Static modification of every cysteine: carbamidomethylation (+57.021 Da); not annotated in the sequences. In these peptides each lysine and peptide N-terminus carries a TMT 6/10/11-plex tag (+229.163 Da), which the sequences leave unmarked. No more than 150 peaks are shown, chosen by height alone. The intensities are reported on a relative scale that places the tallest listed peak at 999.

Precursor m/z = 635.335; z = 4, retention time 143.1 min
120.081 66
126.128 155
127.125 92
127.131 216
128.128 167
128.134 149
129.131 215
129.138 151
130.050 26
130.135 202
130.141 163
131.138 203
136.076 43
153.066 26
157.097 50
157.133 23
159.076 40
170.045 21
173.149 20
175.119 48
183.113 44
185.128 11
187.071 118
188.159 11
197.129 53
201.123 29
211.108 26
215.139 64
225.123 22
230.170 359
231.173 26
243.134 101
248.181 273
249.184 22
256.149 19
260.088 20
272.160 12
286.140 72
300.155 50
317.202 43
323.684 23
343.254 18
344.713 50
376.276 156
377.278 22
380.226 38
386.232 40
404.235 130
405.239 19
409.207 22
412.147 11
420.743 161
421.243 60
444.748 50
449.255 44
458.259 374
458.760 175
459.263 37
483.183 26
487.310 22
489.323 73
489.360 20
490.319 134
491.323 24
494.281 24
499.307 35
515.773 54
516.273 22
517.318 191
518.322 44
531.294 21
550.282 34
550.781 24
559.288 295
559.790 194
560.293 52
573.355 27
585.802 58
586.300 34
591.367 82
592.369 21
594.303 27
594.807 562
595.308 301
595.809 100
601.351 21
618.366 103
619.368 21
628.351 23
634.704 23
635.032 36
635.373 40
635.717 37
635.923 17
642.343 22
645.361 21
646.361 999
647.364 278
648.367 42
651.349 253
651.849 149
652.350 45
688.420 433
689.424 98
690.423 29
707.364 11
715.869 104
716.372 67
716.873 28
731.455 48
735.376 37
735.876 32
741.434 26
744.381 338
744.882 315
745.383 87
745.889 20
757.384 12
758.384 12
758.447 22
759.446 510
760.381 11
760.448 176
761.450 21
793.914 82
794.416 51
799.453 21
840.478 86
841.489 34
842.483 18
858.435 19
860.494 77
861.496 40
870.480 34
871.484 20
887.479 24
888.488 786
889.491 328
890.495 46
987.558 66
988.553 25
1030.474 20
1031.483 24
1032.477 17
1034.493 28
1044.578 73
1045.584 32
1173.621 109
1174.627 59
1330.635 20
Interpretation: SSLELEVGEIASDGSM[Oxidation]PTNK
Estimated confidence: 90%
Modifications: oxidation on M16
Chemical formula: C101[13C]8H182N24[15N]2O40S
Explained intensity: 59%
Organism: Homo sapiens
Residues the ladder does not order: I10-M16
Annotation: 126.13 = reporter, 127.13 = reporter, 127.13 = reporter, 128.13 = reporter, 128.13 = reporter, 129.13 = reporter, 129.14 = reporter, 130.14 = reporter, 130.14 = reporter, 131.14 = reporter, 157.10 = int VG, 157.13 = int IA-CO, 159.08 = int AS, 183.11 = int SL-H2O, 185.13 = int IA, 187.07 = int GE, 201.12 = int SL, 215.14 = int LE-CO, 225.12 = int LE-H2O, 230.17 = cleaved tag, 231.17 = cleaved tag iso1, 243.13 = int LE, 260.09 = int SDG, 272.16 = int IAS, 286.14 = int EVG, 300.16 = int GEI, 317.20 = b1, 344.71 = y4^2, 376.28 = y1, 377.28 = y1 iso1, 404.24 = b2, 405.24 = b2 iso1, 489.32 = a3, 490.32 = y2, 491.32 = y2 iso1, 499.31 = b3-H2O, 517.32 = b3, 518.32 = b3 iso1, 573.36 = y3-H2O, 591.37 = y3, 592.37 = y3 iso1, 618.37 = a4, 619.37 = a4 iso1, 628.35 = b4-H2O, 646.36 = b4, 647.36 = b4 iso1, 648.37 = b4 iso2, 688.42 = y4, 689.42 = y4 iso1, 690.42 = y4 iso2, 731.46 = a5, 741.43 = b5-H2O, 759.45 = b5, 760.45 = b5 iso1, 761.45 = b5 iso2, 860.49 = a6, 861.50 = a6 iso1, 870.48 = b6-H2O, 871.48 = b6-H2O iso1, 888.49 = b6, 889.49 = b6 iso1, 890.50 = b6 iso2, 987.56 = b7, 988.55 = b7 iso1, 1044.58 = b8, 1045.58 = b8 iso1, 1173.62 = b9, 1174.63 = b9 iso1

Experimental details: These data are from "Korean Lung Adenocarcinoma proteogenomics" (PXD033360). Sample: Homo sapiens. The sample: material: lung tissue; clinical group: never-smoker lung adenocarcinoma without EGFR or ALK alteration; extract: tryptic peptides, high-pH reversed-phase fraction, global proteome; fraction: 4. The digestion used trypsin. Which instrument and fragmentation? Q Exactive and HCD.